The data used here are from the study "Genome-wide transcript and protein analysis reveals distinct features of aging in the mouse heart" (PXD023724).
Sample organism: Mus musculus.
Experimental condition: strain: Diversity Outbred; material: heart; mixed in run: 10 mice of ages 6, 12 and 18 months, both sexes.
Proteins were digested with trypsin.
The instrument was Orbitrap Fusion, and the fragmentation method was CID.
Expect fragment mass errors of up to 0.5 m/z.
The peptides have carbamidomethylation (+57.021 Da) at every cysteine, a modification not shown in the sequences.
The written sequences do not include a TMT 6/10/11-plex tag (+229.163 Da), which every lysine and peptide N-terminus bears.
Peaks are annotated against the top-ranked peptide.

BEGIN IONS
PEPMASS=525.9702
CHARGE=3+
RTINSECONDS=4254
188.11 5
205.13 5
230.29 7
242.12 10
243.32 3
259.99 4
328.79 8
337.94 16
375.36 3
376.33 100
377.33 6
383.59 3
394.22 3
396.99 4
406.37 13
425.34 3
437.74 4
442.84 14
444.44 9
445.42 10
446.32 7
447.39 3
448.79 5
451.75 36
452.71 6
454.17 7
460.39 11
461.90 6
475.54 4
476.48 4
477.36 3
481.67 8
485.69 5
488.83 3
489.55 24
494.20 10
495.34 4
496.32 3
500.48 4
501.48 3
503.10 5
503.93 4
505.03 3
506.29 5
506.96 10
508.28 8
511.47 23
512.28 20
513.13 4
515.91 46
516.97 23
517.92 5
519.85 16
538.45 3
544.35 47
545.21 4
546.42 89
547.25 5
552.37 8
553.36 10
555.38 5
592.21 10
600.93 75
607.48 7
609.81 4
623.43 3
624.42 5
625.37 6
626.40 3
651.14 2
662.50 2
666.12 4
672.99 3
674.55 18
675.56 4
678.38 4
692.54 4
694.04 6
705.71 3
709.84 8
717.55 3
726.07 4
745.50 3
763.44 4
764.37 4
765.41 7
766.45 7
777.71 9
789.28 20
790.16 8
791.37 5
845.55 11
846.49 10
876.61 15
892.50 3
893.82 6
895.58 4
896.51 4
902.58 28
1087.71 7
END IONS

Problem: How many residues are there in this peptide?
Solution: A total of 10 residues.

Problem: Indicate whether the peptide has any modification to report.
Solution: None.

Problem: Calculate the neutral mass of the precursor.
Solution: Evaluating 3 × (m/z − 1.00728) gives 1574.889 Da.

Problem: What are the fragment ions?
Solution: 337.94 = y4^2, 376.33 = y1, 377.33 = y1 iso1, 442.84 = b6-H2O^2, 451.75 = b6^2, 489.55 = y2, 506.96 = b7-H2O^2, 515.91 = b7^2, 544.35 = b8^2, 546.42 = y3, 547.25 = y3 iso1, 555.38 = b3-H2O, 600.93 = b9^2, 624.42 = y9^2, 674.55 = y4, 675.56 = y4 iso1, 902.58 = b6, 1087.71 = b8

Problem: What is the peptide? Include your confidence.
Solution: VEDDTLQGLK
Chance of being right: 0.99

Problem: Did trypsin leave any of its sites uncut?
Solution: No.

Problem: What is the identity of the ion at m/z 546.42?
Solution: The ion observed at m/z 546.42 is y3. It represents the last 3 residues (GLK), charge 1+.